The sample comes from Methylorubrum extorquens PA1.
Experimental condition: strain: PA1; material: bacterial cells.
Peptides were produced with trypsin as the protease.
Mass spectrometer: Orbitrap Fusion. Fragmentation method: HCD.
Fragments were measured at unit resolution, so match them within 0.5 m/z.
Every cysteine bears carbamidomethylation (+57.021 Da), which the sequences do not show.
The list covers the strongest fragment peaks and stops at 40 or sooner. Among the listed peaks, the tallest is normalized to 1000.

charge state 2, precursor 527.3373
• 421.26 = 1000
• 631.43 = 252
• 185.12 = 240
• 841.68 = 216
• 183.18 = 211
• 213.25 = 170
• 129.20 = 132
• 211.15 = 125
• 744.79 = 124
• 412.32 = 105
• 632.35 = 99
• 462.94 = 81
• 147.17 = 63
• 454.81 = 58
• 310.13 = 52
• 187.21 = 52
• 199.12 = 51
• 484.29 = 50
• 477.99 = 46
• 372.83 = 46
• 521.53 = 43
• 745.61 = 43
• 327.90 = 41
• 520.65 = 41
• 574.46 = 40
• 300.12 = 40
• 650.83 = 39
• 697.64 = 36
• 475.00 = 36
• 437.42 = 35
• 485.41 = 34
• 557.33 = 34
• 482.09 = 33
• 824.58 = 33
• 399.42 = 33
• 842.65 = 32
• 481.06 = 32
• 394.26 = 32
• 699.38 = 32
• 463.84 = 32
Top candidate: VLPIGGLKEK, 99%
Bonds covered: 6 of 9 | Stretches of unproven order: G6-E9
Identified fragments: 147.17 = y1, 574.46 = y5, 631.43 = y6, 372.83 = y7^2, 841.68 = y8, 421.26 = y8^2, 477.99 = y9^2, 213.25 = b2, 129.20 = y1-H2O, 557.33 = y5-NH3, 824.58 = y8-NH3, 412.32 = y8-H2O^2, 185.12 = a2, 632.35 = y6 isotope, 842.65 = y8 isotope